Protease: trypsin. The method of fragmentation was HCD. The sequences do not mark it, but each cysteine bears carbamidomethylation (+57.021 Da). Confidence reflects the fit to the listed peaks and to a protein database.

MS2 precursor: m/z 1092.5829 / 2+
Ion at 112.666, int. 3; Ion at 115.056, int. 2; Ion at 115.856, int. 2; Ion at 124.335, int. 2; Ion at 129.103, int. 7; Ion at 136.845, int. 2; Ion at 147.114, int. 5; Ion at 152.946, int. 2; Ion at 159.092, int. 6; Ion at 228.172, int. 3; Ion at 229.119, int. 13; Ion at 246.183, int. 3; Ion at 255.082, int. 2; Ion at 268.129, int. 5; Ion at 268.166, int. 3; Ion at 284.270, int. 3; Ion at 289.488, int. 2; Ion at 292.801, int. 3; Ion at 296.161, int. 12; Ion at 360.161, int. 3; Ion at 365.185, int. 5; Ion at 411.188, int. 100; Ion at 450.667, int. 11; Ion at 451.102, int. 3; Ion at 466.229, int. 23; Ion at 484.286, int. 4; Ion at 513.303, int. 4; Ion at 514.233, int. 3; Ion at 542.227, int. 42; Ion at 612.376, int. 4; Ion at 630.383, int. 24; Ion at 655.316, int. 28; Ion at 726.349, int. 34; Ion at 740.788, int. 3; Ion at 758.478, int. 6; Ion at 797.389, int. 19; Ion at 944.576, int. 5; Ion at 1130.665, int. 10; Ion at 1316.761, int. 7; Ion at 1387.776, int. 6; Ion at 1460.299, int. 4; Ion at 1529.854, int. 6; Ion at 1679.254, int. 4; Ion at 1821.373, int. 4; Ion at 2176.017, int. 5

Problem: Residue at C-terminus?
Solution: Lysine, written K.

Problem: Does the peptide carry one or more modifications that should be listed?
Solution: Yes. The peptide carries the following: cyclisation to pyroglutamate on the N-terminus.

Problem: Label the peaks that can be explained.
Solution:
y1	147.114
y2	246.183
y6	630.383
y7	758.478
y9	944.576
y10	1130.665
y12	1387.776
y14	1529.854
b3	296.161
b4	411.188
b5	542.227
b6	655.316
b7	726.349
b8	797.389
y1-H2O	129.103
y2-H2O	228.172
y6-H2O	612.376
a3	268.166
a5	514.233
internal ID	229.119
internal IDM	360.161
W immonium	159.092

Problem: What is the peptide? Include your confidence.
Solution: (-17.03)-QAIDMIAAAWWSVKPSTVVK (secure)